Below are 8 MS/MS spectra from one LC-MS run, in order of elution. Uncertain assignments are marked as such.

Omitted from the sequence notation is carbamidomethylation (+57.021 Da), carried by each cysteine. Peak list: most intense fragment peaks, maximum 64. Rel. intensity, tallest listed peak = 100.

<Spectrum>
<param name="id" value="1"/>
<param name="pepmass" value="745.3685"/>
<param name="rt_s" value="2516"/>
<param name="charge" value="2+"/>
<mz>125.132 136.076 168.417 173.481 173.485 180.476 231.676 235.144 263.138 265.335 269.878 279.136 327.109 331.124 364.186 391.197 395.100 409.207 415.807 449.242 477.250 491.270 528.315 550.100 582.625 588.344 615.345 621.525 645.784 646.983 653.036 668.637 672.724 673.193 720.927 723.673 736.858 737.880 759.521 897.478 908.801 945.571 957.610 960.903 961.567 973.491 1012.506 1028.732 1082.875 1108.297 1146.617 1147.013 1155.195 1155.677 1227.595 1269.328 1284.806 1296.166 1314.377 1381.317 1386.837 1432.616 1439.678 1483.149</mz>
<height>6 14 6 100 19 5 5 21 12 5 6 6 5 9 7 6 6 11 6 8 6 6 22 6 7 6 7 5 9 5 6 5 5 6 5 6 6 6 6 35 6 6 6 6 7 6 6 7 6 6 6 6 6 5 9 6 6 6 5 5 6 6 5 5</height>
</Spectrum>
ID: YVTNDPNASPGNLK [90%]
PTMs: none | Calculated mass: 1488.7209 Da | Termini: one end was not made by the enzyme
Peak identities: 528.315 y5, 615.345 y6, 897.478 y9, 449.242 y9²⁺, 1012.506 y10, 1227.595 y12, 263.138 b2, 364.186 b3, 235.144 a2, 736.858 prec-NH3²⁺, 331.124 internal TND, 136.076 imm Y

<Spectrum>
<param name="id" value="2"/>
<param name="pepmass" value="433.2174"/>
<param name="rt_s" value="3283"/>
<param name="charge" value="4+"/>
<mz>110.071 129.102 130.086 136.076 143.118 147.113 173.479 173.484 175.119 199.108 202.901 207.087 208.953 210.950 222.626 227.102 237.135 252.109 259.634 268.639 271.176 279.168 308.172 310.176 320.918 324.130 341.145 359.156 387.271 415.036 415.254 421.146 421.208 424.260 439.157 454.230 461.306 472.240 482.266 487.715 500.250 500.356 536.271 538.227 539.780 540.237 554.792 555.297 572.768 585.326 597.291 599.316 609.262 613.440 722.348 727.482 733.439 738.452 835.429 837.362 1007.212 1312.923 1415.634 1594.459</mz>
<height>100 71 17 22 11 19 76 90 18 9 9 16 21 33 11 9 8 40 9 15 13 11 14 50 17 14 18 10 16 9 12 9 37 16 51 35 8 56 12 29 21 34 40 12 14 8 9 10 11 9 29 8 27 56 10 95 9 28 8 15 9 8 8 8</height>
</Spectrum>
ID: DDKLIAVHADDPEYK as its M+1 isotope [99%]
PTMs: none | Calculated mass: 1727.8366 Da
Peak identities: 147.113 y1, 310.176 y2, 536.271 y4, 268.639 y4²⁺, 837.362 y7, 487.715 y8²⁺, 572.768 y10²⁺, 359.156 b3, 472.240 b4, 585.326 b5, 482.266 b9²⁺, 539.780 b10²⁺, 597.291 b11²⁺, 129.102 y1-H2O, 130.086 y1-NH3, 421.208 y3-H2O, 259.634 y4-H2O²⁺, 341.145 b3-H2O, 454.230 b4-H2O, 308.172 internal AVH, 324.130 internal HAD, 439.157 internal HADD, 110.071 imm H, 136.076 imm Y

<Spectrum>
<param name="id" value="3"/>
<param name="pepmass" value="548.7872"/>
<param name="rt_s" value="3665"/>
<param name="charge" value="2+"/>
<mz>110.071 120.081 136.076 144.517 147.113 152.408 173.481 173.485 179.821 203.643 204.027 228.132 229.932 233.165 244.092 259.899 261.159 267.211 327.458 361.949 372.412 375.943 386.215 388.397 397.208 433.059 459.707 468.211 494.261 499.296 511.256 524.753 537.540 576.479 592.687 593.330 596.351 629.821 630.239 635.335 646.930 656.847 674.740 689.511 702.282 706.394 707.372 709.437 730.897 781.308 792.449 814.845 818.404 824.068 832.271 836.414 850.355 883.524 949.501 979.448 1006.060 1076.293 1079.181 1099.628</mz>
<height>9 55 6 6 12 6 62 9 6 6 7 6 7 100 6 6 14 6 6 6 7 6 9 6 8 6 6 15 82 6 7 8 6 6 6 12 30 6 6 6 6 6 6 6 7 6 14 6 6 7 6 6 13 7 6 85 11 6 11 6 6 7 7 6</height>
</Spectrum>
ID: FIENVPSYK [99%]
PTMs: none | Calculated mass: 1095.5601 Da | Termini: one end was not made by the enzyme
Peak identities: 147.113 y1, 397.208 y3, 494.261 y4, 593.330 y5, 707.372 y6, 836.414 y7, 949.501 y8, 261.159 b2, 818.404 y7-H2O, 233.165 a2, 244.092 internal EN, 120.081 imm F, 136.076 imm Y

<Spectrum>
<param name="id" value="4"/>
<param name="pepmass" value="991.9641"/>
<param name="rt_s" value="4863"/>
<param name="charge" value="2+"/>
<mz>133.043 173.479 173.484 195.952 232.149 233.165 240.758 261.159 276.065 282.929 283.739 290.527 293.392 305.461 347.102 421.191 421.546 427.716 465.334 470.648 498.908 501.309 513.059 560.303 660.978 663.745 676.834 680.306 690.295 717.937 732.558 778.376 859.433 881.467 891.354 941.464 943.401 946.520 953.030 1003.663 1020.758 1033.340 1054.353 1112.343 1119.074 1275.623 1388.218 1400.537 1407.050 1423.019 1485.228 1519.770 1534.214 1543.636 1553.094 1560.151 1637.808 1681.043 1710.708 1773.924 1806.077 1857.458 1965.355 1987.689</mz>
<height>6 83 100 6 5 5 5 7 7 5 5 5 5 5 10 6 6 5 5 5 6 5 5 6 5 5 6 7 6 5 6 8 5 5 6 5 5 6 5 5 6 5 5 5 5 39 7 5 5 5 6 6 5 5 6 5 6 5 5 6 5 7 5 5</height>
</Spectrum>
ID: FLCDATPGTEISMTGPTGK [85%]
PTMs: only the fixed ones | Calculated mass: 1981.9125 Da | Termini: one end was not made by the enzyme
Peak identities: 560.303 y6, 778.376 y8, 1275.623 y13, 261.159 b2, 421.191 b3, 690.295 b6-H2O, 233.165 a2, 133.043 imm C(cam)

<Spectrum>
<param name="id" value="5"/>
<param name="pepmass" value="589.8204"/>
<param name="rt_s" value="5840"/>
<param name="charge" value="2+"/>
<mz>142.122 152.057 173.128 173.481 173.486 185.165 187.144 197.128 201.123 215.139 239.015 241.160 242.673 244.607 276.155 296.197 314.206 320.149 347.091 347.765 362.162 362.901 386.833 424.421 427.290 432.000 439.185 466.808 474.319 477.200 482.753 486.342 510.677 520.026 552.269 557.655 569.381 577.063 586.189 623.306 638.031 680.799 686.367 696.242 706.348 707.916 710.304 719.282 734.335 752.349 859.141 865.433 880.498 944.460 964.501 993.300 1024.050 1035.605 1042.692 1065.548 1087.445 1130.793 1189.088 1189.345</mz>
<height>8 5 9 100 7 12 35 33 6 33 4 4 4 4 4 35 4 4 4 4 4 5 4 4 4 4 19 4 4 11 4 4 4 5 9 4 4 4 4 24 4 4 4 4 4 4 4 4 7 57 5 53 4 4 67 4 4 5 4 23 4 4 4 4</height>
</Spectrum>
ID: ITVIEALM[Dioxidation]EK [90%]
PTMs: dioxidation on M8 | Calculated mass: 1177.6264 Da
Peak identities: 276.155 y2, 439.185 y3, 552.269 y4, 623.306 y5, 752.349 y6, 865.433 y7, 964.501 y8, 482.753 y8²⁺, 1065.548 y9, 215.139 b2, 314.206 b3, 427.290 b4, 734.335 y6-H2O, 197.128 b2-H2O, 296.197 b3-H2O, 187.144 a2, 173.128 internal TV-CO, 201.123 internal TV, 477.200 internal EALM[Dioxidation]

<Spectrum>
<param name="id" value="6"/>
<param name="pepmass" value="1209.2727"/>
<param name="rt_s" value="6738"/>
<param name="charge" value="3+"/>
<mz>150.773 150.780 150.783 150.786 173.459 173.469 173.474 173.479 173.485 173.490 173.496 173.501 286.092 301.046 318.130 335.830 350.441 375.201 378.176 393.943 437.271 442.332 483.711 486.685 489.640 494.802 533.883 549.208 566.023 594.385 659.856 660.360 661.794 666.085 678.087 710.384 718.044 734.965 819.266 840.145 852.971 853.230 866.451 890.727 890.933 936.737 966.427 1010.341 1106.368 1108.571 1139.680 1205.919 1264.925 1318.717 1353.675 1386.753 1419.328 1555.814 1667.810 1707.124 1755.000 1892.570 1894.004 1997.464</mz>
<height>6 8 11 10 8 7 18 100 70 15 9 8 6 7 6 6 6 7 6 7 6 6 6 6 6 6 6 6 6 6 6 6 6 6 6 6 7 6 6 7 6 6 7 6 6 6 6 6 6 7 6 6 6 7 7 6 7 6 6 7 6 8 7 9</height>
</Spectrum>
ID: NFIEAVDAVDNGVGQYTVPSGTAPLYVNNTTLGAR as its M+2 isotope [40%]
Peak identities: 1108.571 y10, 1318.717 y12, 659.856 y12²⁺, 866.451 y17²⁺, 375.201 b3, 660.360 y12²⁺ iso1

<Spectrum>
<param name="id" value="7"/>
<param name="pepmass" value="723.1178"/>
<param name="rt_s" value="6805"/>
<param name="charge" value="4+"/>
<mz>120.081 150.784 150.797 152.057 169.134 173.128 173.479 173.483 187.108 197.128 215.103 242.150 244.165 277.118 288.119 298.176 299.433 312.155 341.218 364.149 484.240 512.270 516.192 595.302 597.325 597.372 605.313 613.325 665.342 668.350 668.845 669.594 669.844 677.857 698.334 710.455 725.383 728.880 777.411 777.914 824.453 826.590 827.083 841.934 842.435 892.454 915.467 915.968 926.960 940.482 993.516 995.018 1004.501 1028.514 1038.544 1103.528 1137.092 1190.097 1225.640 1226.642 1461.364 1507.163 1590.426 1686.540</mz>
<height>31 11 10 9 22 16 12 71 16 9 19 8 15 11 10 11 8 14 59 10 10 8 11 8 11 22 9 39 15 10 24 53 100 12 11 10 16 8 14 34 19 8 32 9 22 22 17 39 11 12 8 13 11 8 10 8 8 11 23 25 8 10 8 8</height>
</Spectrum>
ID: VDPVTGEIAGVFESIQPSDTDLGAKPPK with a sodium ion in place of a proton (+21.982 Da) (unlocalised) [40%]
Peak identities: 244.165 y2, 341.218 y3, 597.372 y6, 710.455 y7, 1225.640 y12, 613.325 y12²⁺, 777.411 y15²⁺, 1004.501 y19²⁺, 827.083 y24³⁺, 892.454 y26³⁺, 669.594 y26⁴⁺, 215.103 b2, 312.155 b3, 512.270 b5, 698.334 b7, 1038.544 b11, 668.350 y13-H2O²⁺, 668.845 y13-NH3²⁺, 725.383 y14-NH3²⁺, 187.108 a2, 242.150 internal IAG, 288.119 internal TGE, 298.176 internal PVT, 484.240 internal PVTGE, 516.192 internal PSDTD, 597.325 internal PVTGEI, 120.081 imm F, 669.844 y26⁴⁺ iso1, 1226.642 y12 iso1

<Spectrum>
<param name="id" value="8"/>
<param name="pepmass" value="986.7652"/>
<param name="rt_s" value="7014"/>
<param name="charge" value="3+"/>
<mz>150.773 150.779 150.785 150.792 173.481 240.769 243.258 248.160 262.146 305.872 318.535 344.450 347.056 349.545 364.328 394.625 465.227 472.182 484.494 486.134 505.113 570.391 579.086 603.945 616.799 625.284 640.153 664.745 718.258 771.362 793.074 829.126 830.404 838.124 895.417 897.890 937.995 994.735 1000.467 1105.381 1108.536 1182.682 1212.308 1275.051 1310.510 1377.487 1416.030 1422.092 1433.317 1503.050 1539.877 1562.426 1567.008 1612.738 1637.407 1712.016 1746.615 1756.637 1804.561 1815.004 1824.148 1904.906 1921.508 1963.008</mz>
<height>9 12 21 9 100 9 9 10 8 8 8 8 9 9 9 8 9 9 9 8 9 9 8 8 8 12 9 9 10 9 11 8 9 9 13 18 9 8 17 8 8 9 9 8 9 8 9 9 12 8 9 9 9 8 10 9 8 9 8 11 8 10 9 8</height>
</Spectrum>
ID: NDTPLSDFCLPANDGVCWGNVFDDTK as its M+1 isotope [60%]
Peak identities: 248.160 y2, 625.284 y5, 895.417 y8, 897.890 y16²⁺, 1422.092 y25²⁺

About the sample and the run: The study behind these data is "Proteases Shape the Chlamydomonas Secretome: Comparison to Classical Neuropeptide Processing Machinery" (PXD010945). Organism: Chlamydomonas reinhardtii. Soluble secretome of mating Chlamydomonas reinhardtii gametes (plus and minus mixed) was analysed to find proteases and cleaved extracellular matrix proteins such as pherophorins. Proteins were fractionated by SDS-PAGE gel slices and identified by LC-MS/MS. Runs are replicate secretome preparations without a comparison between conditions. The sample: material: soluble secretome of mating gametes; extract: SDS-PAGE gel slice, tryptic digest. Proteins were subjected to digestion with trypsin. For these measurements the instrument was Orbitrap Fusion and fragmentation was done by HCD.